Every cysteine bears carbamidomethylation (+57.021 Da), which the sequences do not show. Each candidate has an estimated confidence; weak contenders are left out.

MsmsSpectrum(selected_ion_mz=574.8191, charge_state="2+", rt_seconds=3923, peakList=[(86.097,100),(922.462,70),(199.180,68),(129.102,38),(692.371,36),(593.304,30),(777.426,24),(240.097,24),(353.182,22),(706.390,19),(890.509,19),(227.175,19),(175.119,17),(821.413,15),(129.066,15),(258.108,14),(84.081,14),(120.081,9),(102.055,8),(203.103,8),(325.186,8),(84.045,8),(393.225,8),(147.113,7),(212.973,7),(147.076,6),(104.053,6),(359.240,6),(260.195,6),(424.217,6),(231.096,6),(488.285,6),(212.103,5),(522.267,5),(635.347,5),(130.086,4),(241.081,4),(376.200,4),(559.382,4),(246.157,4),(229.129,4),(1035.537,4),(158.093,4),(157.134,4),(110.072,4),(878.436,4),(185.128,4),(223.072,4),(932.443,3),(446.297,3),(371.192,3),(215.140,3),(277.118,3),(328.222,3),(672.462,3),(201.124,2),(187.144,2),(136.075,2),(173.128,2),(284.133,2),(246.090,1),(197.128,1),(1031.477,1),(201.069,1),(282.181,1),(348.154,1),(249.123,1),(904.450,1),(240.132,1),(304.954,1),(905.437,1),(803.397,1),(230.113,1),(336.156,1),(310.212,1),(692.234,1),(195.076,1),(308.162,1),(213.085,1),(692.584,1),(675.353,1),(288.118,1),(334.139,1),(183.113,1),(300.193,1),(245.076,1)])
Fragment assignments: 175.119 -> y(1) +R | 246.157 -> y(2) +A | 359.240 -> y(3) +L | 488.285 -> y(4) +E | 635.347 -> y(5) +F | 692.371 -> y(6) +G | 821.413 -> y(7) +E | 922.462 -> y(8) +T | 1035.537 -> y(9) +I | 227.175 -> b(2) +LI | 328.222 -> b(3) +T | 158.093 -> y(1)-NH3 | 229.129 -> y(2)-NH3 | 803.397 -> y(7)-H2O | 904.450 -> y(8)-H2O | 905.437 -> y(8)-NH3 | 310.212 -> b(3)-H2O | 199.180 -> a(2) | 157.134 -> internal LA-CO | 185.128 -> internal LA | 187.144 -> internal IT-CO | 197.128 -> internal IT-H2O | 203.103 -> internal TE-CO | 213.085 -> internal TE-H2O | 215.140 -> internal IT | 231.096 -> internal TE | 249.123 -> internal FE-CO | 277.118 -> internal FE | 288.118 -> internal TEG | 334.139 -> internal EGF | 84.045 -> imm E-H2O | 86.097 -> imm L/I | 102.055 -> imm E | 120.081 -> imm F
Top hit: LITEGFELAR
Reliability: very strong, 99%
Mods: none; Molecular formula: C52H85N13O16; Calculated mass: 1147.6237 Da; Mass error: -0.1 ppm; Matched intensity: 55%; Backbone bonds with an ion: 9 of 9; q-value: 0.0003; Source protein: T-complex protein 1 subunit zeta (DPMN_011215, A0A9D4N4L4); Location: 118-127; Taxon: Dreissena polymorpha

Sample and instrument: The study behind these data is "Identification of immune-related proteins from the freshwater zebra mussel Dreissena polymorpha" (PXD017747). The biological source of the sample is Dreissena polymorpha. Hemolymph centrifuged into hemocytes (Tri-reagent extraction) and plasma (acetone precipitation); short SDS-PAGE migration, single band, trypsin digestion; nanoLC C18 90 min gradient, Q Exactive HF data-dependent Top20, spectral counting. Cleaved with trypsin. MS instrument: Q Exactive HF.